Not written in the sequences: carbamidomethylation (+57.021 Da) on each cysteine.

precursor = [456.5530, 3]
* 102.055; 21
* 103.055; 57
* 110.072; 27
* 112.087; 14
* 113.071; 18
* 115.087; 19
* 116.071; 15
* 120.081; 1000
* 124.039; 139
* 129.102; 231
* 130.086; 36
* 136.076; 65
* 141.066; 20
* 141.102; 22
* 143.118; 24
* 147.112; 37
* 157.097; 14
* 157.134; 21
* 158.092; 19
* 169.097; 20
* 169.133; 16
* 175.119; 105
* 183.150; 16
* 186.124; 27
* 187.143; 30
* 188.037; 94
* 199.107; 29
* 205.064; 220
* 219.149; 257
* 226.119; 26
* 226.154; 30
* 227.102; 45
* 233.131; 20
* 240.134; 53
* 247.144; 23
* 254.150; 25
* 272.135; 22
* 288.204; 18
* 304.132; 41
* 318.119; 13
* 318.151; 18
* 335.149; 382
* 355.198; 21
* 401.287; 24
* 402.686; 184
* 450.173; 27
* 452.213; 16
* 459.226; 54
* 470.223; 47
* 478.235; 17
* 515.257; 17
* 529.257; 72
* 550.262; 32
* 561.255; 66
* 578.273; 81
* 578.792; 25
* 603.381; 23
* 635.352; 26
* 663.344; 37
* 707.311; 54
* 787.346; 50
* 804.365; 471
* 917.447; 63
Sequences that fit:
1. FVGM(+15.99)LPEKDCR (confidence 0.99)
Molecular formula: C58H94N16O18S2 | Precursor neutral mass: 1366.637 Da | Order not shown by the fragments: F1-V2, G3-M4
Fragment ions:
175.119 → y1
335.149 → y2
450.173 → y3
578.273 → y4
707.311 → y5
804.365 → y6
402.686 → y6++
917.447 → y7
459.226 → y7++
561.255 → y9++
247.144 → b2
158.092 → y1-NH3
318.119 → y2-NH3
787.346 → y6-NH3
529.257 → y9-CH4SO++
219.149 → a2
129.102 → int VG-CO
157.097 → int VG
199.107 → int PE-CO
205.064 → int GM(+15.99)
227.102 → int PE
304.132 → int VGM(+15.99)
355.198 → int PEK
470.223 → int PEKD
102.055 → imm E
112.087 → imm R-NH3
120.081 → imm F

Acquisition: The sample under study is from Homo sapiens. Sample conditions: strain: primary human umbilical vein endothelial cells (HUVEC); material: cells; extract: nuclear protein fraction; treatment: untreated control; method: Q Exactive, data-dependent label-free. Tandem mass spectra were obtained by HCD.